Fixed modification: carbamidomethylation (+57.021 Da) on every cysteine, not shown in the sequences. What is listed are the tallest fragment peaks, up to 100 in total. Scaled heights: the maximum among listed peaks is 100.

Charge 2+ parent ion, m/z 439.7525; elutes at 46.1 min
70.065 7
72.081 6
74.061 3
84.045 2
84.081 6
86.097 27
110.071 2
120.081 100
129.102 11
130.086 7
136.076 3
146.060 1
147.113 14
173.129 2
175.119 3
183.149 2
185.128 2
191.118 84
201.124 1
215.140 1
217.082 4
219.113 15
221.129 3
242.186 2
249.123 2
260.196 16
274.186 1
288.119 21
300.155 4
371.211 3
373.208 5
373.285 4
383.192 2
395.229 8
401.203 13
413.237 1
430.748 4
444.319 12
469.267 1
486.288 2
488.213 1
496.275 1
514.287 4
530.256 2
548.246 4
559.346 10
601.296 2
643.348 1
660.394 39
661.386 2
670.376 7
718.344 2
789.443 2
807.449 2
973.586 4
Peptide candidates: {"AFTDALLK": "99%"}
Formula: C41H67N9O12 | Share of listed intensity explained: 85% | Bonds covered: 6 of 7 | Protein: Class E vacuolar protein-sorting machinery protein HSE1 (SMACR_03471, A0A8S8ZXP3) | Residues: 89-96 | Organism: Sordaria macrospora | Precursor neutral mass: 877.490 Da | Residues whose order the peaks leave open: A1-F2
Assigned peaks:
ion	m/z
y1	147.11
y2	260.20
y3	373.29
y4	444.32
y5	559.35
y6	660.39
b2	219.11
y1-H2O	129.10
y1-NH3	130.09
y2-H2O	242.19
y7-H2O	789.44
y7-H2O²⁺	395.23
b5-H2O	488.21
b6-H2O	601.30
a2	191.12
prec-H2O²⁺	430.75
AL internal	185.13
TD internal	217.08
FT-CO internal	221.13
FT internal	249.12
TDA internal	288.12
DAL internal	300.16
TDAL internal	401.20
DALL internal	413.24
T immonium	74.06
K-NH3 immonium	84.08
L/I immonium	86.10
F immonium	120.08

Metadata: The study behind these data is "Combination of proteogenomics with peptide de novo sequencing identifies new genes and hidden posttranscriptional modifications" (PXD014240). The sample comes from Sordaria macrospora. Experimental condition: strain: R19027 (wild type); genotype: wild type; genome: PRJNA391581; material: mycelium; time: 7 days; medium: BMM liquid medium; method: trypsin digestion, pH 8. The protease here was trypsin.